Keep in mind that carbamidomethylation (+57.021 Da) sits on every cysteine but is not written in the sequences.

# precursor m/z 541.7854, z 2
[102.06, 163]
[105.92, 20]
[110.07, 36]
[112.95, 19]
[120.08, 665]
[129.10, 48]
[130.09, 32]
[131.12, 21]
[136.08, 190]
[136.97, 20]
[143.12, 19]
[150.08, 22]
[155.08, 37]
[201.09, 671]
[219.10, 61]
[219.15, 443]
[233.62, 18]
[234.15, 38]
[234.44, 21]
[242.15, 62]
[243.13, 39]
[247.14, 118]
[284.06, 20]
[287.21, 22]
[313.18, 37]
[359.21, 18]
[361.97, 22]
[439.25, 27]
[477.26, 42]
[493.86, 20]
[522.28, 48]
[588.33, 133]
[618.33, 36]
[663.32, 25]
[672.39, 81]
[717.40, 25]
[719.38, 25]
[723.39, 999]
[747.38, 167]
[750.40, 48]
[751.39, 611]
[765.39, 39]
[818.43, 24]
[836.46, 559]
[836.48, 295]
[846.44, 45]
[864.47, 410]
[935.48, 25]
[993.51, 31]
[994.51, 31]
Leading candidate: FVARNYLEA (confidence 99%)
Modified residues: none | Molecular formula: C50H75N13O14 | Matched intensity: 77% | Cleavages seen: 7 of 8 | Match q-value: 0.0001 | Protein match: Calcium-transporting ATPase (atp2a1, Q642Z0) | Residues: 986-994
Fragment matches: 723.39 [a6], 201.09 [y2-H2O], 120.08 [imm F], 751.39 [b6], 219.15 [a2], 864.47 [b7], 836.48 [a7], 136.08 [imm Y], 747.38 [y6-H2O], 102.06 [imm E], 588.33 [b5], 247.14 [b2], 219.10 [y2], 243.13 [LE internal], 765.39 [y6], 994.51 [b8 M+1], 993.51 [b8], 935.48 [y8], 818.43 [y7-H2O]

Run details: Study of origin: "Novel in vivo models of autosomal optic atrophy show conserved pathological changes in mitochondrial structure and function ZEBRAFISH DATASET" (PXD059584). The sample is from Danio rerio. Conditions of this sample: material: larval heads. Peptides were produced with trypsin as the protease. Instrument | Q Exactive. Peaks come from MaxQuant's processed lists, in which most multiply charged fragments are given as 1+.